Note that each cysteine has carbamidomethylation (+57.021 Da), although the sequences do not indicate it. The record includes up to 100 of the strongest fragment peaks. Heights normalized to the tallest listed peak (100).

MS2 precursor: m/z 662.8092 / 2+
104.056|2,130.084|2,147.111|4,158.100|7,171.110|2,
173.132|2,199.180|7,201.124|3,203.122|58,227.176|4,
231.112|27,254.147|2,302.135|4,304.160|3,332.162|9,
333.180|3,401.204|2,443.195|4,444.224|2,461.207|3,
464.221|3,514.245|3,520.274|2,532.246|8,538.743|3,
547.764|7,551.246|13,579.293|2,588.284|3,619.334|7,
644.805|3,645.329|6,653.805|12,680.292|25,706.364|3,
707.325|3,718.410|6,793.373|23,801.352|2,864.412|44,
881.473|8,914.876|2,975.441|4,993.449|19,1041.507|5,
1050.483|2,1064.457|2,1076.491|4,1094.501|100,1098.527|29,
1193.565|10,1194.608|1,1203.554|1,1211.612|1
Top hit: MVTEALESMGEK
How sure: almost certain
Elemental formula: C54H93N13O21S2
Calculated monoisotopic mass: 1323.6050 Da
Error: -0.9 ppm
Explained intensity: 78%
Bond coverage: 10 of 11
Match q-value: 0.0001
From protein: glycine--tRNA ligase (CEY00_Acc29603, A0A2R6PDH2)
Protein positions: 408-419
Neutral mass: 1323.604 Da
Residues the ladder does not order: G10-E11
Matched peaks: 1094.501 -> y10, 203.122 -> a2, 864.412 -> y8, 231.112 -> b2, 680.292 -> y6, 793.373 -> y7, 993.449 -> y9, 551.246 -> y5, 653.805 -> p-18^2, 1193.565 -> y11, 332.162 -> b3, 532.246 -> b5, 547.764 -> y10^2, 645.329 -> b6, 147.111 -> y1, 302.135 -> internal-TEA, 443.195 -> b4-18, 975.441 -> y9-18, 1076.491 -> y10-18, 201.124 -> internal-VT, 333.180 -> y3, 461.207 -> b4, 464.221 -> y4, 538.743 -> y10-18^2, 588.284 -> y11-18^2, 401.204 -> internal-VTEA, 130.084 -> y1-17

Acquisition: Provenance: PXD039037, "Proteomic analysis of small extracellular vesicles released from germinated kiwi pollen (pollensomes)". The analysed material came from Actinidia chinensis. enzyme=trypsin. The spectra were recorded on TripleTOF 6600.